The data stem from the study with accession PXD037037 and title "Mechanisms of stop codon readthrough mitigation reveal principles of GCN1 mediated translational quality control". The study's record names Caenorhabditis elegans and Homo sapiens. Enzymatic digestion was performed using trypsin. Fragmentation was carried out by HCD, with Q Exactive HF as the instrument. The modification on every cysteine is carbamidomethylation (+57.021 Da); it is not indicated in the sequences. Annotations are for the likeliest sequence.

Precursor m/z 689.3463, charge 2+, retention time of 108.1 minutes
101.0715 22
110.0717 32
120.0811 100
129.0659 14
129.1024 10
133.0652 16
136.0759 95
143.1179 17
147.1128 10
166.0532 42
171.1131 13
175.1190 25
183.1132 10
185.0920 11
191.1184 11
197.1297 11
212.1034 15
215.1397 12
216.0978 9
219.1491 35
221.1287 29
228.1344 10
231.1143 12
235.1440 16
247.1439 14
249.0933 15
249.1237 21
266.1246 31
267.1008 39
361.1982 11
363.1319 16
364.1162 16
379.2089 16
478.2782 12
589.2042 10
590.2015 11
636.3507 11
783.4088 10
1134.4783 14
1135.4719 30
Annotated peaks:
m/z 166.05: y1 +M(+15.99)
m/z 267.10: y2 +T
m/z 266.12: b2 +HQ
m/z 379.21: b3 +L
m/z 478.28: b4 +V
m/z 636.35: b6 +SA
m/z 783.41: b7 +F
m/z 363.13: y3-H2O
m/z 364.12: y3-NH3
m/z 361.20: b3-H2O
m/z 197.13: internal TL-H2O
m/z 215.14: internal TL
m/z 216.10: internal NT
m/z 221.13: internal FT-CO
m/z 228.13: internal LN
m/z 231.11: internal FT-H2O
m/z 249.12: internal FT
m/z 101.07: imm Q
m/z 110.07: imm H
m/z 120.08: imm F
Interpretation: HQLVSAFTLNTM(+15.99)
Assignment confidence: near certain, 99%
Close rivals: none
PTMs: oxidation on M12
Chemical formula: C60H96N16O19S
Precursor mass error: +1.6 ppm
Matched intensity: 54%
Backbone bonds with an ion: 7 of 11
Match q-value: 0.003
Species: Caenorhabditis elegans
Measured neutral mass: 1376.678 Da
Order taken from the database: H1-Q2, S5-A6, T8-N10